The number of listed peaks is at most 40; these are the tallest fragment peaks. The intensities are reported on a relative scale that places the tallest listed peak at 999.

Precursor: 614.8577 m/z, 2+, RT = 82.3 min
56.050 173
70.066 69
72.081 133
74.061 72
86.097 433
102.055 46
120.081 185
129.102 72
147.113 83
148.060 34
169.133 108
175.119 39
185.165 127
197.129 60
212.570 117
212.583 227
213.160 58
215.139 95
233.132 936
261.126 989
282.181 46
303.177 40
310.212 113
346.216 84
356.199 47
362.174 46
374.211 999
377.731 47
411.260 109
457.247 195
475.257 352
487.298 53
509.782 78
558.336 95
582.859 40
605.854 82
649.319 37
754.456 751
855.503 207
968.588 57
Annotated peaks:
  175.119 y1 +R
  303.177 y3 +AG
  487.298 y5 +IA
  558.336 y6 +A
  754.456 y8 +PV
  377.731 y8^2
  968.588 y10 +LT
  261.126 b2 +M[+15.9949]L
  374.211 b3 +L
  475.257 b4 +T
  855.503 b8
  197.129 b2-CH4SO
  310.212 b3-CH4SO
  356.199 b3-H2O
  411.260 b4-CH4SO
  457.247 b4-H2O
  233.132 a2
  346.216 a3
  582.859 precursor-CH4SO^2
  605.854 precursor-H2O^2
  215.139 internal LT
  70.066 imm. P
  72.081 imm. V
  74.061 imm. T
  86.097 imm. L/I
Candidates: {"M[+15.9949]LLTPVAIAAGR": 0.99}
Modifications: oxidation on M1
Molecular formula: C54H97N15O15S
Mass error: -0.1 ppm
Backbone bonds with an ion: 8 of 11
Taxon: Cryptococcus neoformans
Residues the ladder does not order: M1-L2, P5-V6, A10-G11

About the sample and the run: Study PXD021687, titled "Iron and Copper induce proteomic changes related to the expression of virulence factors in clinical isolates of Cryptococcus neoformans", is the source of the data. Derived from Cryptococcus neoformans VNI. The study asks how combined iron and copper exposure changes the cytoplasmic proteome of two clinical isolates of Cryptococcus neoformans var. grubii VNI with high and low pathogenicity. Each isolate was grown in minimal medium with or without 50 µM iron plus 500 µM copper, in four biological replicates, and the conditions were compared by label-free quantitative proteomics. The sample: strain: clinical isolate 2807 (VNI); material: cytoplasmic protein extract of yeast cells; medium: minimal medium. Proteolysis: trypsin. Data acquired on Q Exactive HF.